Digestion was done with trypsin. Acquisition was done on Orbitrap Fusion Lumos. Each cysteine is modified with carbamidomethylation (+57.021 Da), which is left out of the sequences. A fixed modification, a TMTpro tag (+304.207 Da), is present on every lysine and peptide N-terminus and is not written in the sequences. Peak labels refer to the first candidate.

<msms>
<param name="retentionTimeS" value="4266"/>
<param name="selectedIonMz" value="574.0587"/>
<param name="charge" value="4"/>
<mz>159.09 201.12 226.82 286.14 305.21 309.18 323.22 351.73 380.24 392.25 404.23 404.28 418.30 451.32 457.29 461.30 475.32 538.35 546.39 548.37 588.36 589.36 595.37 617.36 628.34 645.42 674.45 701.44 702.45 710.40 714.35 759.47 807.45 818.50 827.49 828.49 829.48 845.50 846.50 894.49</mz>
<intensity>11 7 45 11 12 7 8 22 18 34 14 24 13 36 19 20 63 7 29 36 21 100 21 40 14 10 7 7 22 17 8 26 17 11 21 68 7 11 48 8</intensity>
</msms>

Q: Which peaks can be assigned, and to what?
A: y1 +K = 451.32, y2 +S = 538.35, y3 +G = 595.37, y4 +D = 710.40, y5 +P = 807.45, y5^2 = 404.23, y6 +S = 894.49, b1 +S = 392.25, b3 +PQ = 617.36, b5 +PL = 827.49, a2 = 461.30, a3 = 589.36, immonium W = 159.09, whole tag = 305.21

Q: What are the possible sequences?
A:
* SPQPLMSPAWSPDGSK 0.99

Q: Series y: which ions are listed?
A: y1, y2, y3, y4, y5 and y6.